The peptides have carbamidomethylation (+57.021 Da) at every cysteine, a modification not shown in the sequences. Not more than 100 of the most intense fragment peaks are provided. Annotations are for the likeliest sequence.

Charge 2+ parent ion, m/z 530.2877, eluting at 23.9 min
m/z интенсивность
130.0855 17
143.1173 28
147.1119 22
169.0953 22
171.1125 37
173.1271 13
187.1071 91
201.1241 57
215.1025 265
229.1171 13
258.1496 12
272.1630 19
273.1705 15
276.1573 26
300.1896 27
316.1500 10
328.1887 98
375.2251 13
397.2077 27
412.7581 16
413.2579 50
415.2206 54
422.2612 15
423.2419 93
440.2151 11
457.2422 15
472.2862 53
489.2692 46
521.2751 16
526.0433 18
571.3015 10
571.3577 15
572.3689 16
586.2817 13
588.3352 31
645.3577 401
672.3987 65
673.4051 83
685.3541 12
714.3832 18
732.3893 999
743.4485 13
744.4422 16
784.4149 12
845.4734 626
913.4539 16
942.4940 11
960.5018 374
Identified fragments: y1-NH3 (130.09); y1 (147.11); internal IS-CO (173.13); a2 (187.11); internal IS (201.12); b2 (215.10); internal DI (229.12); y2-H2O (258.15); y2 (276.16); a3 (300.19); internal DIS (316.15); b3 (328.19); y3 (375.23); b4-H2O (397.21); b4 (415.22); y8^2+ (423.24); y4 (489.27); parent-H2O^2+ (521.28); b6 (571.30); y5 (588.34); y6 (645.36); b7 (685.35); y7-H2O (714.38); y7 (732.39); b8 (784.41); y8 (845.47); b9 (913.45); y9-H2O (942.49); y9 (960.50)
Call: VDISGVNVEK (secure, 99%)
Chemical formula: C45H78N12O17; Precursor mass error: +0.1 ppm; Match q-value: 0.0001; Measured neutral mass: 1058.561 Da

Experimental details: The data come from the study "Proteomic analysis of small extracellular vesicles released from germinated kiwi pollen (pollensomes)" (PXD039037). The sample was prepared from Actinidia chinensis. The sample: material: extracellular vesicles from pollen; treatment: germinated pollen; medium: germination medium (10% sucrose, boric acid, calcium nitrate). Peptides were generated by digestion with trypsin. Data acquired on TripleTOF 6600.